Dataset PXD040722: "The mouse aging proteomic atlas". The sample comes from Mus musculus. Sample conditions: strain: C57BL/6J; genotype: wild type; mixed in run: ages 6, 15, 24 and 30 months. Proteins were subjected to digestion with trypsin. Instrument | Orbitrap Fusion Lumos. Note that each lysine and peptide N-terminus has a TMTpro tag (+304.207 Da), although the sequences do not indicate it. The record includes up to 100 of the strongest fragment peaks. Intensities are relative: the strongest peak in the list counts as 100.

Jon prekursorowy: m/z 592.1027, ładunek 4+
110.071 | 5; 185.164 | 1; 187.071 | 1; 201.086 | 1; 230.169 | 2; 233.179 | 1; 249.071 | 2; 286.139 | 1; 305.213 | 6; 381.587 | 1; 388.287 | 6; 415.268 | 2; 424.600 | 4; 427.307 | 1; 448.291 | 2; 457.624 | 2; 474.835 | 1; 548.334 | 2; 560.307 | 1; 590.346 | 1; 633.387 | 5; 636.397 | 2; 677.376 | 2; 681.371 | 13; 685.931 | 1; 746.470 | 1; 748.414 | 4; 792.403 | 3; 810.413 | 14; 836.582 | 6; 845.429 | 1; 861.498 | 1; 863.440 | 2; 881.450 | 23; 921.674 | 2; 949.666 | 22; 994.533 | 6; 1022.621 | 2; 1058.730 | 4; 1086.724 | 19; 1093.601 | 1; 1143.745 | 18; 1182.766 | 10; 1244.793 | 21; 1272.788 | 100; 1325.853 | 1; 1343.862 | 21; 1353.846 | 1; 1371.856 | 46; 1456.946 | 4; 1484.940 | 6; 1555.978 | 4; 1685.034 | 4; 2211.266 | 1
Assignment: KVLHGEVIAEKDD
Probability correct: 0.99
Modifications: only the fixed ones | Precursor error: -0.7 ppm | Matched intensity: 88% | From protein: Very-long-chain (3R)-3-hydroxyacyl-CoA dehydratase 1 (Hacd1, Q9QY80) | Neutral mass: 2364.382 Da | Stretches of unproven order: K1-V2
Ion assignments:
- y2, 249.07
- y3, 681.37
- y4, 810.41
- y5, 881.45
- y6, 994.53
- y7, 1093.60
- b2, 836.58
- b3, 949.67
- b4, 1086.72
- b5, 1143.75
- b6, 1272.79
- b7, 1371.86
- b8, 1484.94
- b9, 1555.98
- y4-H2O, 792.40
- y5-H2O, 863.44
- b7-H2O, 1353.85
- a3, 921.67
- a4, 1058.73
- a6, 1244.79
- a7, 1343.86
- a8, 1456.95
- internal-GE, 187.07
- internal-AE, 201.09
- internal-GEV, 286.14
- internal-KD, 548.33
- internal-AEK, 633.39
- internal-EKD, 677.38
- internal-IAEK, 746.47
- internal-AEKD, 748.41
- immonium H, 110.07
- cleaved tag, 305.21